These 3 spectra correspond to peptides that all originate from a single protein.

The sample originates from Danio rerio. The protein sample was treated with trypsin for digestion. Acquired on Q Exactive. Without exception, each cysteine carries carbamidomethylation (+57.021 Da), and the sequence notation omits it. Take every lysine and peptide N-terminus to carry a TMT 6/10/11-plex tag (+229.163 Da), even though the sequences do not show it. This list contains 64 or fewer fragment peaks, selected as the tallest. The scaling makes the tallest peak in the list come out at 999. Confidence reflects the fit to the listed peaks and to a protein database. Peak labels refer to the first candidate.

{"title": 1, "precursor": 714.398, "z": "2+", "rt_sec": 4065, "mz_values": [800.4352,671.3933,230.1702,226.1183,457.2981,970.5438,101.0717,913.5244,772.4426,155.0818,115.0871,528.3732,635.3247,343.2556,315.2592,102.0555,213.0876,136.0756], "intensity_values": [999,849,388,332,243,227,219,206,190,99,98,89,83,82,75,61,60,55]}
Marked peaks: {"343.2556": "b1 +I", "457.2981": "b2 +N", "671.3933": "b4 +VD", "800.4352": "b5 +E", "913.5244": "b6 +I", "970.5438": "b7 +G", "315.2592": "a1", "528.3732": "a3", "772.4426": "a5", "155.0818": "int GP", "226.1183": "int PQ", "101.0717": "immonium Q", "102.0555": "immonium E", "230.1702": "tag ion"}
Matches:
  INVDEIGPQTL (confidence 99%)

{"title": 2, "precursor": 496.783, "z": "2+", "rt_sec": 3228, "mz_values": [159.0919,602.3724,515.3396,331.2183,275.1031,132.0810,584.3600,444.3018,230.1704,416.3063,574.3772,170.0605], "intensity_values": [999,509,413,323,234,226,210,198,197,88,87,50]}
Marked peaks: {"331.2183": "b1 +T", "444.3018": "b2 +I", "515.3396": "b3 +A", "602.3724": "b4 +S", "584.3600": "b4-H2O", "416.3063": "a2", "574.3772": "a4", "159.0919": "immonium W", "230.1704": "tag ion"}
Matches:
  TIASVWS (confidence 95%)

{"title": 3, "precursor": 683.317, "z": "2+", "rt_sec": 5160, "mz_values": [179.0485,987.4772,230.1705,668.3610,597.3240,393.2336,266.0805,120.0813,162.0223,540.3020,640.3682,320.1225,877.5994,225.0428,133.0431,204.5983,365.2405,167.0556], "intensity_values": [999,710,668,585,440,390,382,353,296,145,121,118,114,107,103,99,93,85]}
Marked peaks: {"179.0485": "y1 +C", "266.0805": "y2 +S", "393.2336": "b1 +Y", "540.3020": "b2 +F", "597.3240": "b3 +G", "668.3610": "b4 +A", "987.4772": "b7 +FGD", "365.2405": "a1", "640.3682": "a4", "320.1225": "int FGD", "120.0813": "immonium F", "133.0431": "immonium C(cam)", "230.1705": "tag ion"}
Matches:
  YFGAFGDLSC (confidence 99%)

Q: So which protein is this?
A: Hemoglobin, beta adult 2 (hbba2, Q6ZM12).

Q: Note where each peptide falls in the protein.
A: TIASVWS (11-17), INVDEIGPQTL (19-29), YFGAFGDLSC (42-51).

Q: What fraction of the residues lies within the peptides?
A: The peptides cover 28 of the 147 residues, i.e. 19%.